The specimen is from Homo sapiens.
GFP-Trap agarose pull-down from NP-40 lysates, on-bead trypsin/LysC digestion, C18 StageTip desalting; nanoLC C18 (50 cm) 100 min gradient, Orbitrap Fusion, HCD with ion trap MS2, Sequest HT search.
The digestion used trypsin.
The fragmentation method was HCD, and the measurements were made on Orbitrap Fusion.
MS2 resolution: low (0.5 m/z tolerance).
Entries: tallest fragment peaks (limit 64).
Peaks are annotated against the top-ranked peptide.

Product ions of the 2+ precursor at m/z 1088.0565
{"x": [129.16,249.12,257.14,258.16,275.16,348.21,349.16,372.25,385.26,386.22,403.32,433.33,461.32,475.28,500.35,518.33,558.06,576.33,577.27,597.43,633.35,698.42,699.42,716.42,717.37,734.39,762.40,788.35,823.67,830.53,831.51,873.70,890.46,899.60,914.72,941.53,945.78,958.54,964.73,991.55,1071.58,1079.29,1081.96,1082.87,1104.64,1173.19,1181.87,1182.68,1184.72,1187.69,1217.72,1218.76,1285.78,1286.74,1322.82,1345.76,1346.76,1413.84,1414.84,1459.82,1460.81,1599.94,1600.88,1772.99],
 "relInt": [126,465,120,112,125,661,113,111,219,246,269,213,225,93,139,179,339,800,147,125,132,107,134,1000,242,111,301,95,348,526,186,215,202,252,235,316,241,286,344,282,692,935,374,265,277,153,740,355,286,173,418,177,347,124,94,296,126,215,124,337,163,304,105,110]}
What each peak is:
275.16 y2 +QK
403.32 y3 +Q
518.33 y4 +D
716.42 y6 +PT
830.53 y7 +N
958.54 y8 +Q
1071.58 y9 +I
1184.72 y10 +I
1285.78 y11 +T
1413.84 y12 +K
1599.94 y14 +GE
914.72 y16++ +ID
249.12 b2 +[Gln->pyro-Glu]-QH
348.21 b3 +V
461.32 b4 +I
576.33 b5 +D
633.35 b6 +G
762.40 b7 +E
890.46 b8 +K
991.55 b9 +T
1104.64 b10 +I
1217.72 b11 +I
1345.76 b12 +Q
1459.82 b13 +N
1772.99 b16 +PTD
129.16 y1-H2O
257.14 y2-H2O
385.26 y3-H2O
386.22 y3-NH3
500.35 y4-H2O
699.42 y6-NH3
941.53 y8-NH3
433.33 a4
734.39 a7
698.42 y6-H2O or y12-H2O++
1079.29 parent-H2O++
577.27 b5 isotope
717.37 y6 isotope
831.51 y7 isotope
1218.76 b11 isotope
1286.74 y11 isotope
1346.76 b12 isotope
1414.84 y12 isotope
1460.81 b13 isotope
1600.88 y14 isotope
Peptide call: [Gln->pyro-Glu]-QHVIDGEKTIIQNPTDQQK (prob. 99%)
Modifications: cyclisation to pyroglutamate on the N-terminus
Calculated monoisotopic mass: 2174.0968 Da
Precursor mass error: +0.8 ppm
Explained intensity: 74%
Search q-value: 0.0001
Taxon: Homo sapiens
Precursor neutral mass: 2174.098 Da